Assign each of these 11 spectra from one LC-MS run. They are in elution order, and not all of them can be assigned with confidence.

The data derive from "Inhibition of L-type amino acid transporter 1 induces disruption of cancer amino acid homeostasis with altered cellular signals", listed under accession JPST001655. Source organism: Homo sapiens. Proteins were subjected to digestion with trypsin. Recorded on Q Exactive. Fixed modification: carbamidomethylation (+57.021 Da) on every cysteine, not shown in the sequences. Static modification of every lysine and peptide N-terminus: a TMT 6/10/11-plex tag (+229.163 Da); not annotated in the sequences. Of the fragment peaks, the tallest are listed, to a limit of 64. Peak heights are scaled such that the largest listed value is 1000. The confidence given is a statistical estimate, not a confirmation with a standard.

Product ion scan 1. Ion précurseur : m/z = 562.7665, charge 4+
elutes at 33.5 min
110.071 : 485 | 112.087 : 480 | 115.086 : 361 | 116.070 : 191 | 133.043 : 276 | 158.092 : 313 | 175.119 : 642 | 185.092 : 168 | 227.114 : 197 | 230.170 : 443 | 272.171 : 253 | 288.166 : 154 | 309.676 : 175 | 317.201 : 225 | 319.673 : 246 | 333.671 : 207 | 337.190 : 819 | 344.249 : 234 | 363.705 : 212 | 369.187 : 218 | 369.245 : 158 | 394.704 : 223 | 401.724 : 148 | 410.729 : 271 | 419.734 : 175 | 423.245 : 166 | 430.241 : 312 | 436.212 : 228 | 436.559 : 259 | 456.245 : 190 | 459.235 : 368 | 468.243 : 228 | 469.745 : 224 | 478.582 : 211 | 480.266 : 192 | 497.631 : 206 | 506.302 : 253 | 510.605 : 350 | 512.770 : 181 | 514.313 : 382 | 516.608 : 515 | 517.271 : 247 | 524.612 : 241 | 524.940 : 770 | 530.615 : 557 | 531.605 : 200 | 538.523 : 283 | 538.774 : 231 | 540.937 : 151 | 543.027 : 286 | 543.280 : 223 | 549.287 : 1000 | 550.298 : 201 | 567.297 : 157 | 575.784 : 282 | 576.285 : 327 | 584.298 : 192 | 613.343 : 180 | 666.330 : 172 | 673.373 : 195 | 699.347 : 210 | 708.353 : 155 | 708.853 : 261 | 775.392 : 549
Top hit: RHCAPSPDRS(ph)PELSSSR, probability 90%
Modifications: phosphorylation on S10 | Precursor error: -2.2 ppm | Protein match: RNA-binding protein 15 (RBM15, Q96T37) | Species: Homo sapiens
Assigned peaks: 110.07: imm(H), 112.09: imm(R-NH3), 133.04: imm(C(cam)), 158.09: y1-NH3, 175.12: y1, 230.17: cleaved tag, 333.67: b3-NH3^2, 369.19: b4-NH3^2, 436.21: y4, 469.75: b6^2, 506.30: b2-NH3, 575.78: b8^2, 576.29: b8^2 iso1, 666.33: b3-NH3, 775.39: y7

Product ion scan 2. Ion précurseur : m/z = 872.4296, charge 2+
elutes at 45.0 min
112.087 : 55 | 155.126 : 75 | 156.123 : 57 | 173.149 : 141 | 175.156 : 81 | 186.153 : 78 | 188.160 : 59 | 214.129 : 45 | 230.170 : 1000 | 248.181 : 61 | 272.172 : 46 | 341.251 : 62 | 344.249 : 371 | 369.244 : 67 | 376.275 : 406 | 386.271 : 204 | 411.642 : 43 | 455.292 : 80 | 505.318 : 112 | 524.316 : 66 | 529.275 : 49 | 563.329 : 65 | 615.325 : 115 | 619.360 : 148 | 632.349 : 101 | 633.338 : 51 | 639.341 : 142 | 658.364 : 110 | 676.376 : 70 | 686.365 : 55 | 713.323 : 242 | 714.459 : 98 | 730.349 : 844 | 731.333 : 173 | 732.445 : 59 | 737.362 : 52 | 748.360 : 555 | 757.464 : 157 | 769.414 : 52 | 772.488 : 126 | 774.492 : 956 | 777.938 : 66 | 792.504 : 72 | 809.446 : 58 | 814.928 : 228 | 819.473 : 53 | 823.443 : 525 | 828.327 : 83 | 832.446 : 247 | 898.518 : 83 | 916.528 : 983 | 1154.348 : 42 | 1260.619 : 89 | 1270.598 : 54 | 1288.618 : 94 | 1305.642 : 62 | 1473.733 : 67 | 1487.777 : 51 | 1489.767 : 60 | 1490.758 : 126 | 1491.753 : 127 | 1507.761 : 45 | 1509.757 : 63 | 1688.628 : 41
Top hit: RCSDPS(ph)LNEK, probability 60%; or RCS(ph)DPSLNEK, probability 35%
Positional isomers that this scan does not fully resolve.
Protein match: Phosphatidylinositol-3,5-bisphosphate 3-phosphatase MTMR3 (MTMR3, Q13615) | Species: Homo sapiens
Assigned peaks for the first candidate: 112.09: imm(R-NH3), 230.17: cleaved tag, 376.28: y1, 386.27: b1, 505.32: y2, 529.28: b2-NH3, 615.33: b3-H2O, 619.36: y3, 633.34: b3, 730.35: b4-H2O, 731.33: b4-NH3, 732.45: y4, 748.36: b4, 823.44: parent-H3PO4^2, 898.52: y6-H3PO4, 1260.62: y9-H3PO4, 1270.60: b9-H3PO4

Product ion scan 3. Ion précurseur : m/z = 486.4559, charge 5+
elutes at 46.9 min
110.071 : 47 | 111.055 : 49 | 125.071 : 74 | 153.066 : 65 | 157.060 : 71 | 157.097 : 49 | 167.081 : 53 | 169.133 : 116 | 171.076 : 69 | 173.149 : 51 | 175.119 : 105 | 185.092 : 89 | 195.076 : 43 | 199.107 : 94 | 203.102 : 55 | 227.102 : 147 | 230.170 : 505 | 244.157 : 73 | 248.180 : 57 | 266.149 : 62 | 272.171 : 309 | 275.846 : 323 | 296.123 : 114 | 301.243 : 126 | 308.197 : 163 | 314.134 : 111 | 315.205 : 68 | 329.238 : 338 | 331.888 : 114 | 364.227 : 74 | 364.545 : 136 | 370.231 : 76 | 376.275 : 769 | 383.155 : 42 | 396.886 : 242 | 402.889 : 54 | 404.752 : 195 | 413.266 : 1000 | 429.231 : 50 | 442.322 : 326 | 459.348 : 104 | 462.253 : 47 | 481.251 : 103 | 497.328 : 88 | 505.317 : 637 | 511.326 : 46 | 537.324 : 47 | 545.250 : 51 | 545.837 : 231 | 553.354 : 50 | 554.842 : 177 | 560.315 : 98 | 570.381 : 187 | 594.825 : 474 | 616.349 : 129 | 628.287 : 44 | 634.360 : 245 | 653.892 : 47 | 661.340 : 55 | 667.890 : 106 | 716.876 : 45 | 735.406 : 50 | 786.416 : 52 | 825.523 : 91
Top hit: RSRLT(ph)PVSPESSSTEEK, probability 95%
Modifications: phosphorylation on T5 | Precursor error: +0.8 ppm | Protein match: Sequestosome-1 (SQSTM1, Q13501) | Species: Homo sapiens
Assigned peaks: 157.10: int(SP-CO), 167.08: int(SP-H2O), 185.09: int(SP), 199.11: int(PE-CO), 227.10: int(PE), 230.17: cleaved tag, 244.16: y2-H2O^2, 296.12: int(SPE-H2O), 314.13: int(SPE), 315.21: b3^2, 376.28: y1, 402.89: b8^3, 413.27: b5-H3PO4^2, 462.25: b5^2, 505.32: y2, 511.33: b7-H3PO4^2, 554.84: b8-H3PO4^2, 560.32: b7^2, 594.83: b8-H2O^2, 616.35: y3-H2O, 634.36: y3, 667.89: b10-H3PO4^2, 716.88: b10^2, 735.41: y4, 825.52: b5-H3PO4

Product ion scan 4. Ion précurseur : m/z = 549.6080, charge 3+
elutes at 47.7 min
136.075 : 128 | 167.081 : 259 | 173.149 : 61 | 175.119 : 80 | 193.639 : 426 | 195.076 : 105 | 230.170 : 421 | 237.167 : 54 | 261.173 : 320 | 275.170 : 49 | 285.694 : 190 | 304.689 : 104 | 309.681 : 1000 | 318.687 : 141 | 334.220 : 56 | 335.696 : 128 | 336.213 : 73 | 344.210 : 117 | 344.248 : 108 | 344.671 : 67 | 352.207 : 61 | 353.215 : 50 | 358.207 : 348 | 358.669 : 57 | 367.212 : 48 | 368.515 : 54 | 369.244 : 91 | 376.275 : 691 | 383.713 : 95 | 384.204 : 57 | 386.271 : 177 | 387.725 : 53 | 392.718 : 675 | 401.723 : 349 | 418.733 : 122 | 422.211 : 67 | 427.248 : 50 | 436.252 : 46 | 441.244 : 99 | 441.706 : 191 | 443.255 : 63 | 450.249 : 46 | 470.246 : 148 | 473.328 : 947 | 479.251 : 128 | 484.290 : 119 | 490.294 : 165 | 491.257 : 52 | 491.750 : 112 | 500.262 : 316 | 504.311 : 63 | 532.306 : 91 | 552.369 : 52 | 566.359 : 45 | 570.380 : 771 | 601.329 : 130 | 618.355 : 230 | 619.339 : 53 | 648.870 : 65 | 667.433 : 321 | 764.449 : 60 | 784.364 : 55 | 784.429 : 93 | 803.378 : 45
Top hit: RYS(ph)PS(ph)PPPK, probability 99%
Modifications: phosphorylation on S3 and phosphorylation on S5 | Precursor error: -0.9 ppm | Protein match: Serine/arginine repetitive matrix protein 1 (SRRM1, Q8IYB3) | Species: Homo sapiens
Assigned peaks: 136.08: imm(Y), 193.64: b1^2, 230.17: cleaved tag, 237.17: y2^2, 275.17: b2^2, 285.69: y3^2, 309.68: b3-H3PO4^2, 334.22: y4^2, 358.21: b4-H3PO4^2, 358.67: b3^2, 376.28: y1, 386.27: b1, 441.71: b5-H3PO4^2, 473.33: y2, 532.31: b2-NH3, 552.37: y3-H2O, 570.38: y3, 618.36: b3-H3PO4, 667.43: y4

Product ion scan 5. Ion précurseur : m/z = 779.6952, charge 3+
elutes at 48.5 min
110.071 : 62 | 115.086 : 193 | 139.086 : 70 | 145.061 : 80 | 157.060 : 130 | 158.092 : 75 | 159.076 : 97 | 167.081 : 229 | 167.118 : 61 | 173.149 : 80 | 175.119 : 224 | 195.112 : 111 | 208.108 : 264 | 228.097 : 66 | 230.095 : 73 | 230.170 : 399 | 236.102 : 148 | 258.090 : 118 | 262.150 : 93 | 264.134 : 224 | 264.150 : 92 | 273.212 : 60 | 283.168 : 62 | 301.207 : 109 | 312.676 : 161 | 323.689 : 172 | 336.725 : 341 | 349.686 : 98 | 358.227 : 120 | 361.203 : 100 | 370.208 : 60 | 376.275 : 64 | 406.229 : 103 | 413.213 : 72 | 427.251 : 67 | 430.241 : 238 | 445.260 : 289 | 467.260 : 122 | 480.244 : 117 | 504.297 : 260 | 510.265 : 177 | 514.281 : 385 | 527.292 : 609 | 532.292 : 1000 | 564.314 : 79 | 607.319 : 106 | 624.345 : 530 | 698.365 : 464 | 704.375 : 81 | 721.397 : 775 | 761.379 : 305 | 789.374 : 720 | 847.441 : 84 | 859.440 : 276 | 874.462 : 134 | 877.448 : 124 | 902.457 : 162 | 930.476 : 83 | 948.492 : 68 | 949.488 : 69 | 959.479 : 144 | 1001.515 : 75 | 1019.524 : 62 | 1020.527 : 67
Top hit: AGSSPCLGSSSAASS(ph)PPPPASR, probability 80%; or AGSSPCLGSSSAAS(ph)SPPPPASR, probability 15%
Positional isomers that this scan does not fully resolve.
Protein match: Helicase SRCAP (SRCAP, Q6ZRS2) | Species: Homo sapiens
Assigned peaks for the first candidate: 145.06: int(GS), 158.09: y1-NH3, 159.08: int(SA), 167.12: int(PP-CO), 175.12: y1, 195.11: int(PP), 230.10: int(PC-CO), 230.17: cleaved tag, 258.09: int(PC), 262.15: y2, 264.15: y5^2, 273.21: a1, 301.21: b1, 312.68: y6^2, 358.23: b2, 361.20: y7^2, 413.21: y4-NH3, 427.25: b3-H2O, 430.24: y4, 445.26: b3, 504.30: a4, 510.27: y5-NH3, 514.28: b4-H2O, 527.29: y5, 532.29: b4, 607.32: y6-NH3, 624.35: y6, 704.38: y7-NH3, 721.40: y7, 761.38: a6, 789.37: b6, 874.46: a7, 877.45: y9-H3PO4, 902.46: b7, 948.49: y10-H3PO4, 949.49: y10-H3PO4 iso1, 959.48: b8, 1019.52: y11-H3PO4, 1020.53: y11-H3PO4 iso1

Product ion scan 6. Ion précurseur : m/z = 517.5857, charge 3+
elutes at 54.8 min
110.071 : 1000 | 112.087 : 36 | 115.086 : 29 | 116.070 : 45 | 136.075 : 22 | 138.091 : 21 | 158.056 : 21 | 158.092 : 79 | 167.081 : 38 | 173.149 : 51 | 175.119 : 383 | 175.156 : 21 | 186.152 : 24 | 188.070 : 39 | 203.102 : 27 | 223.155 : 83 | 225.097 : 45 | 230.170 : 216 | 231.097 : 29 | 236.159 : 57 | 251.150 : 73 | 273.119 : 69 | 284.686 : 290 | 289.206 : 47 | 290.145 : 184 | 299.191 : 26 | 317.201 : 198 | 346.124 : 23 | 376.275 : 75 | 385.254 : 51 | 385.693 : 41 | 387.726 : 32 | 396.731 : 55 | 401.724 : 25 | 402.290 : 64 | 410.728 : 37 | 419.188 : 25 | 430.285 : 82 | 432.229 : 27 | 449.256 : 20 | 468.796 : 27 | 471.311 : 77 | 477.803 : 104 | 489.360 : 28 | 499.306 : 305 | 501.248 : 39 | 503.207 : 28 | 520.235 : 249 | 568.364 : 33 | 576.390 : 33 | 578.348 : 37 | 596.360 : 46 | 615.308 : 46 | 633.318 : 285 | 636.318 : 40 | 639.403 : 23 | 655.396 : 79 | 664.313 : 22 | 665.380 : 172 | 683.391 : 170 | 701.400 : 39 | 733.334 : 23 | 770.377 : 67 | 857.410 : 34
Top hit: SLS(ph)PSHLTEDR, probability 99%
Modifications: phosphorylation on S3 | Precursor error: +0.8 ppm | Protein match: Zinc finger CCCH domain-containing protein 13 (ZC3H13, Q5T200) | Species: Homo sapiens
Assigned peaks: 110.07: imm(H), 112.09: imm(R-NH3), 158.09: y1-NH3, 175.12: y1, 203.10: int(TE-CO), 223.16: int(HL-CO), 225.10: int(SH), 230.17: cleaved tag, 231.10: int(TE), 251.15: int(HL), 273.12: y2-NH3, 289.21: a1, 290.15: y2, 317.20: b1, 346.12: int(TED), 385.69: y6^2, 402.29: a2, 410.73: b6-H3PO4^2, 419.19: y3, 430.29: b2, 499.31: b3-H3PO4, 503.21: y4-NH3, 520.24: y4, 596.36: b4-H3PO4, 615.31: y5-H2O, 633.32: y5, 683.39: b5-H3PO4, 770.38: y6, 857.41: y7

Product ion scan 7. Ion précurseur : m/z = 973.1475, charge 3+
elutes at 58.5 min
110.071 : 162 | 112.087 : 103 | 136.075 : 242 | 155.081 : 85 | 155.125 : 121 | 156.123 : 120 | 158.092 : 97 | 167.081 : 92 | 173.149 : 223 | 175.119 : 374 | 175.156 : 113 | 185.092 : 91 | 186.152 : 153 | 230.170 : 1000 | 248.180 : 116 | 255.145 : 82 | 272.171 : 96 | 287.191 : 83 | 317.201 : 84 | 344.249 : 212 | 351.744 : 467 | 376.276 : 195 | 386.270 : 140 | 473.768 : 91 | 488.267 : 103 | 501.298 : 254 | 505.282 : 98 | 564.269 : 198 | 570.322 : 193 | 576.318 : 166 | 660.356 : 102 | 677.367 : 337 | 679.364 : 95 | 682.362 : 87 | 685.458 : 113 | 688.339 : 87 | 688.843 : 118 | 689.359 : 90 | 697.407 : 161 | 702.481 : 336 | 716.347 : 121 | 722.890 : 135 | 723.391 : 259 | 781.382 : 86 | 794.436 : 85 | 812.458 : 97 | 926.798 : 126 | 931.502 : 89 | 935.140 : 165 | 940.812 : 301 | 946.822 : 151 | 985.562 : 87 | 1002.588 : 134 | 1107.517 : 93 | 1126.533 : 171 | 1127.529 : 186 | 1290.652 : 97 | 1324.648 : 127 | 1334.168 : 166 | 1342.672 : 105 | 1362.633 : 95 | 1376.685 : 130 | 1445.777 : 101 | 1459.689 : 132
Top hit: RDS(ph)LGAYASQDANEQGQDLGKR, probability 75%; or RDSLGAYAS(ph)QDANEQGQDLGKR, probability 10%
Positional isomers that this scan does not fully resolve.
Protein match: 182 kDa tankyrase-1-binding protein (TNKS1BP1, Q9C0C2) | Species: Homo sapiens
Assigned peaks for the first candidate: 112.09: imm(R-NH3), 136.08: imm(Y), 158.09: y1-NH3, 175.12: y1, 230.17: cleaved tag, 351.74: y4^2, 386.27: b1, 501.30: b2, 570.32: b3-H3PO4, 685.46: y4-NH3, 688.34: b11-H3PO4^2, 688.84: b11-H3PO4^2 iso1, 702.48: y4, 722.89: y11^2, 781.38: b4, 985.56: y7-NH3, 1002.59: y7

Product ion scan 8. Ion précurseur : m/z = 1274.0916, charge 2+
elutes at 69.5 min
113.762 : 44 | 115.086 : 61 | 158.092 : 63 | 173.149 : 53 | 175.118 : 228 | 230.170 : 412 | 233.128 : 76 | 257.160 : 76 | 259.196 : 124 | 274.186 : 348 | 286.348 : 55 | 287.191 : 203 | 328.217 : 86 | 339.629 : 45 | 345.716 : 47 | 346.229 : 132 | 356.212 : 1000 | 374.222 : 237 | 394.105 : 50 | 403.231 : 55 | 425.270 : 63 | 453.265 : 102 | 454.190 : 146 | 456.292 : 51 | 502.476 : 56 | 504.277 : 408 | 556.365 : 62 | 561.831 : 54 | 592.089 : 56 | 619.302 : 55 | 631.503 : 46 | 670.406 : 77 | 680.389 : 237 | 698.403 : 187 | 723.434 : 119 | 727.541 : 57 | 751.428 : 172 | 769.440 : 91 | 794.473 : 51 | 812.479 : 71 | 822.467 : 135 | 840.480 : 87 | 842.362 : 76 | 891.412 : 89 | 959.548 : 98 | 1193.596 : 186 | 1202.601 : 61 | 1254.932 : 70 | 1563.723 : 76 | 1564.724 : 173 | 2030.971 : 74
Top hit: GS(ph)PLNAAPYGIESM(ox)SQDTEVR, probability 95%
Modifications: phosphorylation on S2 and oxidation on M14 | Precursor error: +4.8 ppm | Protein match: Tyrosine-protein phosphatase non-receptor type 1 (PTPN1, P18031) | Species: Homo sapiens
Assigned peaks: 158.09: y1-NH3, 175.12: y1, 230.17: cleaved tag, 257.16: y2-NH3, 259.20: a1, 274.19: y2, 287.19: b1, 356.21: b2-H3PO4, 403.23: y3, 453.27: b3-H3PO4, 454.19: b2, 504.28: y4, 619.30: y5, 680.39: b5-H3PO4, 751.43: b6-H3PO4, 822.47: b7-H3PO4, 1563.72: y14-CH4SO

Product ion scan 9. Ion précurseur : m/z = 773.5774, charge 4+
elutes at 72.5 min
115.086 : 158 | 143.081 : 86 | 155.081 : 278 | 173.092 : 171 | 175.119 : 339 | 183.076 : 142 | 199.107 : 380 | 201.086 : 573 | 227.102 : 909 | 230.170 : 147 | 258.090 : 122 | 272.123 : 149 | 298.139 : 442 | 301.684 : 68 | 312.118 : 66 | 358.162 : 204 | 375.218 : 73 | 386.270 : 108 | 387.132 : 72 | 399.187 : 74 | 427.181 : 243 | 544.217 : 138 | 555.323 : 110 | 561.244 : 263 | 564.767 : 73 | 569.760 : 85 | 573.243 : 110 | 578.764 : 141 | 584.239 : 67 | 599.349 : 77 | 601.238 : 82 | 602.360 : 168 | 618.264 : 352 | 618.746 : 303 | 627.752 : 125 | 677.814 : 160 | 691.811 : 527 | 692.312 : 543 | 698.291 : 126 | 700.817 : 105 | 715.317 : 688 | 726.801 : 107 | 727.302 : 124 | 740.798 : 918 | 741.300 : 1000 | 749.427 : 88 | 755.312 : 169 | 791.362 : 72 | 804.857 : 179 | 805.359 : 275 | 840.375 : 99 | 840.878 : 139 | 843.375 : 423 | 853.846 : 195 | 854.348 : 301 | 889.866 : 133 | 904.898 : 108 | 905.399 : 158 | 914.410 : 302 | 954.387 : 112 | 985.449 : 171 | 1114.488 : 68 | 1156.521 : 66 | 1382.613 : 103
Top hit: RFS(ph)FCCSPEPEAEAEAAAGPGPCER, probability 99%
Modifications: phosphorylation on S3 | Precursor error: -2.2 ppm | Protein match: Sequestosome-1 (SQSTM1, Q13501) | Species: Homo sapiens
Assigned peaks: 115.09: int(AA-CO), 143.08: int(AA), 155.08: int(GP), 173.09: int(EA-CO), 175.12: y1, 183.08: int(EA-H2O), 199.11: int(PE-CO), 201.09: int(EA), 227.10: int(PE), 230.17: cleaved tag, 258.09: int(PC), 272.12: y4-H2O^2, 298.14: int(PEA), 301.68: b3-H3PO4^2, 358.16: y6^2, 375.22: b4-H3PO4^2, 386.27: b1, 387.13: int(PCE), 427.18: int(EPEA), 544.22: y4-NH3, 561.24: y4, 578.76: b7-H3PO4^2, 584.24: b6^2, 601.24: y5-NH3, 602.36: b3-H3PO4, 618.26: y5, 618.75: b7-H2O^2, 627.75: b7^2, 691.81: b9-H3PO4^2, 692.31: b9-H3PO4^2 iso1, 698.29: y6-NH3, 715.32: y6, 740.80: b9^2, 741.30: b9^2 iso1, 749.43: b4-H3PO4, 755.31: y7-NH3, 804.86: b11-H3PO4^2, 805.36: b11-H3PO4^2 iso1, 840.38: b12-H3PO4^2, 840.88: b12-H3PO4^2 iso1, 843.38: y8, 853.85: b11^2, 854.35: b11^2 iso1, 904.90: b13-H3PO4^2, 905.40: b13-H3PO4^2 iso1, 914.41: y9, 985.45: y10, 1114.49: y11, 1156.52: b7-H3PO4, 1382.61: b9-H3PO4

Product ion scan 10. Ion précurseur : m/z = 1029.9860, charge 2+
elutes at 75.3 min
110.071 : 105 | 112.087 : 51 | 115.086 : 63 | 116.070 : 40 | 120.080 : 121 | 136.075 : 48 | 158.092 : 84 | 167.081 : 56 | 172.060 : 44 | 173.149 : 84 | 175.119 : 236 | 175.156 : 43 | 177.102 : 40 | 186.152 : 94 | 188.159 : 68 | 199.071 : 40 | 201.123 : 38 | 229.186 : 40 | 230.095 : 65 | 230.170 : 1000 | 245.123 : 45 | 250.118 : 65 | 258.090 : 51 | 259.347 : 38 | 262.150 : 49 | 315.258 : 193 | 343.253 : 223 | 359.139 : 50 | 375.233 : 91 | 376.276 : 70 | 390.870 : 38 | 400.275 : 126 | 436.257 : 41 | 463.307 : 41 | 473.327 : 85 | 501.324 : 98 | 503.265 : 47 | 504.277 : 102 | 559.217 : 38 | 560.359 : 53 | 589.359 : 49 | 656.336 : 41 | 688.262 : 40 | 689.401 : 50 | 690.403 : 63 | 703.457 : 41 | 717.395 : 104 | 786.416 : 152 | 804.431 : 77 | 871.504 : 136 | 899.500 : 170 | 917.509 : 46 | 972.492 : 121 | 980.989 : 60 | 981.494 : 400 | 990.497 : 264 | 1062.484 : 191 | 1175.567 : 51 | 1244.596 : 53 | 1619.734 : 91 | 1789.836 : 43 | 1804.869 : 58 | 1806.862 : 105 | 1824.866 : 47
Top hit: LGTSES(ph)LPCTAEELSR, probability 95%
Modifications: phosphorylation on S6 | Precursor error: +1.5 ppm | Protein match: Serine/threonine-protein kinase D2 (PRKD2, Q9BZL6) | Species: Homo sapiens
Assigned peaks: 112.09: imm(R-NH3), 158.09: y1-NH3, 175.12: y1, 230.17: cleaved tag, 245.12: y2-NH3, 262.15: y2, 315.26: a1, 343.25: b1, 359.14: int(PCT), 375.23: y3, 400.28: b2, 473.33: a3, 501.32: b3, 504.28: y4, 559.22: int(PCTAE), 688.26: int(PCTAEE), 689.40: a5, 717.40: b5, 786.42: b6-H3PO4, 899.50: b7-H3PO4, 980.99: parent-H3PO4^2, 1062.48: y9, 1175.57: y10, 1244.60: y11-H3PO4

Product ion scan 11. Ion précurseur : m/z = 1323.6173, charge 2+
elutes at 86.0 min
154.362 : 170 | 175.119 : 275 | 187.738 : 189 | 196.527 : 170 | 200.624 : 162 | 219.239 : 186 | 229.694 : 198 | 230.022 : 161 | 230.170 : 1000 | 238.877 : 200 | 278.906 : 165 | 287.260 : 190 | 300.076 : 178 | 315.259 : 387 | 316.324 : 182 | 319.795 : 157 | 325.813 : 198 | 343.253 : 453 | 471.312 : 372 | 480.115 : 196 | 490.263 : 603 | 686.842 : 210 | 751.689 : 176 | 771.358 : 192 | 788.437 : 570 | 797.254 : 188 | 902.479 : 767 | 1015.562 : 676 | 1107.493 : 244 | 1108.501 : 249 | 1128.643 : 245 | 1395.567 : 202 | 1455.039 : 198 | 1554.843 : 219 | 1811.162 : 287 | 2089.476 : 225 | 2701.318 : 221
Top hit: LQTTDNLLPM(ox)S(ph)PEEFDEVSR, probability 90%
Modifications: oxidation on M10 and phosphorylation on S11 | Precursor error: +2.5 ppm | Protein match: Signal transducer and activator of transcription 1-alpha/beta (STAT1, P42224) | Species: Homo sapiens
Assigned peaks: 175.12: y1, 230.17: cleaved tag, 315.26: a1, 343.25: b1, 471.31: b2, 490.26: y4, 788.44: b5, 902.48: b6, 1015.56: b7, 1107.49: y9, 1108.50: y9 iso1, 1128.64: b8